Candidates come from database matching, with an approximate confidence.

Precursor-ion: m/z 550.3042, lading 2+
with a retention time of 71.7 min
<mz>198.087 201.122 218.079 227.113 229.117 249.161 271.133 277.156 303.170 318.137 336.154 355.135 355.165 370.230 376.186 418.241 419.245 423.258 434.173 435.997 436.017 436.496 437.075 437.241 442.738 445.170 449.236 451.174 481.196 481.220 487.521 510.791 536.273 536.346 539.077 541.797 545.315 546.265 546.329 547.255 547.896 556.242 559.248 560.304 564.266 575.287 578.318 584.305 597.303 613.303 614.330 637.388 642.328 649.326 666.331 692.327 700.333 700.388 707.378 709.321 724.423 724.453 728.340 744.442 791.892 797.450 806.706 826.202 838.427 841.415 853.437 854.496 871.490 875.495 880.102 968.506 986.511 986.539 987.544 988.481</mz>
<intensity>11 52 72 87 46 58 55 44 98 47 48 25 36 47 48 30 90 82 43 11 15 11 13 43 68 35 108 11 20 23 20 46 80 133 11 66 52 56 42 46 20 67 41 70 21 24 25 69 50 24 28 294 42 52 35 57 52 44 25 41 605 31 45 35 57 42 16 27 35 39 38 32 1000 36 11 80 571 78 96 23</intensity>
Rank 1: LDFSTLYIK - almost certain, 99%
Molecular formula: C53H82N10O15 | Theoretical neutral mass: 1098.5961 Da | Precursor mass error: -2.1 ppm | Matched intensity: 56% | Observed mass: 1098.594 Da | Residues the ladder does not order: Y7-K9
Labelled peaks: 201.122 (a2); 229.117 (b2); 249.161 (internal-LY-28); 277.156 (internal-LY); 336.154 (internal-FST); 376.186 (b3); 423.258 (y3); 449.236 (internal-FSTL); 536.273 (a5); 536.346 (y4); 541.797 (parent-17(2+)); 564.266 (b5); 637.388 (y5); 724.423 (y6); 871.490 (y7); 968.506 (y8-18); 986.511 (y8)

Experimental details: organism=Flavobacterium johnsoniae. Recorded for this sample: medium: CYE medium. The protease here was trypsin. Data were collected on timsTOF Pro.